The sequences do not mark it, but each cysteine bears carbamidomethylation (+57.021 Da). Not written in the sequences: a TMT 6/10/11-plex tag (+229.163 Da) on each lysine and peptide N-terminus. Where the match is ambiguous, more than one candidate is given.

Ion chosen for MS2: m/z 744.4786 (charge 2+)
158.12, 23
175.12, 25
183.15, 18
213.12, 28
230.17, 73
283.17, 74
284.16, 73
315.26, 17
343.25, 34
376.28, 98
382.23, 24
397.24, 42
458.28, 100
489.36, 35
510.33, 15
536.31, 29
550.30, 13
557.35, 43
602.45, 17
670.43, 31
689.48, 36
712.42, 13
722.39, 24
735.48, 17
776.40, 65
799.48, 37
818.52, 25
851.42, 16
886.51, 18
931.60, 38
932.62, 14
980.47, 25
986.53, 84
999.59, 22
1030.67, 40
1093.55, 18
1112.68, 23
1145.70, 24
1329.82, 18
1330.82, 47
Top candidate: LDVLESLLK
Conf.: confident, 99%
Could also be: none
Chemical formula: C63[13C]8H124N12[15N]2O19 | Calculated monoisotopic mass: 1486.9376 Da | Share of listed intensity explained: 51% | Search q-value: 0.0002 | Residues the ladder does not order: none
Ions assigned: b2 (458.28), y1 (376.28), whole tag (230.17), b3 (557.35), y7 (1030.67), y6 (931.60), b5 (799.48), y4 (689.48), y2 (489.36), b1 (343.25), b4 (670.43), y5 (818.52), y8 (1145.70), b8 (1112.68), b7 (999.59), b6 (886.51), parent-H2O²⁺ (735.48), a1 (315.26), y3 (602.45)

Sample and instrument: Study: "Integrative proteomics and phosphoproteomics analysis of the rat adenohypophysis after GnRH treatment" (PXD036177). The sample was prepared from Rattus norvegicus. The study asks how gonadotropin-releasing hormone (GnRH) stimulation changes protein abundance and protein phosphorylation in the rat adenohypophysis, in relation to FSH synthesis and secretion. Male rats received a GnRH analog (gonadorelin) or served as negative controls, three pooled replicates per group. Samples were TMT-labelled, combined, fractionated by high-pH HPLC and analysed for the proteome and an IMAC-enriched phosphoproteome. The sample: material: adenohypophysis; multiplexed conditions: negative control and GnRH (gonadorelin) treated. Cleaved with trypsin. Fragmentation: HCD; instrument: Q Exactive HF.